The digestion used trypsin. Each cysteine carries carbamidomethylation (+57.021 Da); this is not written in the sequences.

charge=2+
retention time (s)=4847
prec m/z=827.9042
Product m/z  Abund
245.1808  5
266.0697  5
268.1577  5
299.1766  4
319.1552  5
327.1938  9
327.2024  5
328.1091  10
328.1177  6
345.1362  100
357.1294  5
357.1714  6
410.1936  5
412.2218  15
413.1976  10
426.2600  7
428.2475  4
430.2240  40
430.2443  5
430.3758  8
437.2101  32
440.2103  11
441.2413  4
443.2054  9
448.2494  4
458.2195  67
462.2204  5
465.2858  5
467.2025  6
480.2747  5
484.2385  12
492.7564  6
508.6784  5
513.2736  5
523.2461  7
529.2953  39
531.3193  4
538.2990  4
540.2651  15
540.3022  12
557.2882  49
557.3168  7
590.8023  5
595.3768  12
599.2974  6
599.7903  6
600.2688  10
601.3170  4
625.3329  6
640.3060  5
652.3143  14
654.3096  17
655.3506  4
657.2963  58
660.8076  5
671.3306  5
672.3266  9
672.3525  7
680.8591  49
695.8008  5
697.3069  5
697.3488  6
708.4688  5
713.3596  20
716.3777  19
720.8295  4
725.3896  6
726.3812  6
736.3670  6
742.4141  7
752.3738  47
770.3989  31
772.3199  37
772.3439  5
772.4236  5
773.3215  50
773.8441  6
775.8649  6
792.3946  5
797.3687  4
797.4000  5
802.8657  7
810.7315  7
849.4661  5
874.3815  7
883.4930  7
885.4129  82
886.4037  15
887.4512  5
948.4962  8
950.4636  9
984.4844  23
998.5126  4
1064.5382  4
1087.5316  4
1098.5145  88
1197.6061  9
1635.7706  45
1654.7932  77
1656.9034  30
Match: TENLVNVLDGYFDR (prob. 0.99)
Mods: none; Elemental formula: C73H111N19O25; Calculated monoisotopic mass: 1653.7999 Da; Matched intensity: 59%; Cleavages seen: 9 of 13; Neutral mass: 1653.794 Da
Assignments: 327.20 is internal-NLV; 328.12 is b3-17; 345.14 is b3; 357.17 is internal-ENL; 430.22 is a4; 437.21 is y3; 440.21 is b4-18; 441.24 is internal-NLVN; 443.21 is y7^2; 458.22 is b4; 484.24 is y8-17^2; 529.30 is a5; 540.27 is b5-17; 557.29 is b5; 599.30 is y10^2; 600.27 is y4; 654.31 is b6-17; 657.30 is y5; 671.33 is b6; 752.37 is b7-18; 770.40 is b7; 772.32 is y6; 883.49 is b8; 885.41 is y7; 984.48 is y8; 998.51 is b9; 1098.51 is y9; 1197.61 is y10; 1654.79 is precursor